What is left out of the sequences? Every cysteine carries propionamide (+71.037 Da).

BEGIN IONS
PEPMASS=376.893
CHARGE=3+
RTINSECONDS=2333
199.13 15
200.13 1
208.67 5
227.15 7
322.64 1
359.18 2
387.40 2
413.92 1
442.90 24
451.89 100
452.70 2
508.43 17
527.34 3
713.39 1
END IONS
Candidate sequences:
* LIEELDLKR (prob. 99%)
Modifications: none
Molecular formula: C50H89N13O16
Theoretical neutral mass: 1127.6550 Da
Matched intensity: 93%
Bond coverage: 3 of 8
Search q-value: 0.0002
Order not fixed by the main ion series: E3-D6, L7-R9
Peak identities:
y(7)^2 451.89
y(7)-H2O^2 442.90
y(8)^2 508.43
a(2) 199.13
b(2) 227.15
y(3)^2 208.67
b(6) 713.39

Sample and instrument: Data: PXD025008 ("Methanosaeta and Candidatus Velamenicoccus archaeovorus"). Sample details: run type: fraction series; organism: Methanosaeta and Candidatus Velamenicoccus archaeovorus (enrichment culture); material: cells; medium: methanogenic medium with limonene as carbon source; extract: 10 000 S pellet (10kS cells); fraction: gel slice 04. Enzyme used for proteolysis: trypsin. Fragmentation: CID; instrument: LTQ Orbitrap Velos. Fragment tolerance: 0.5 m/z.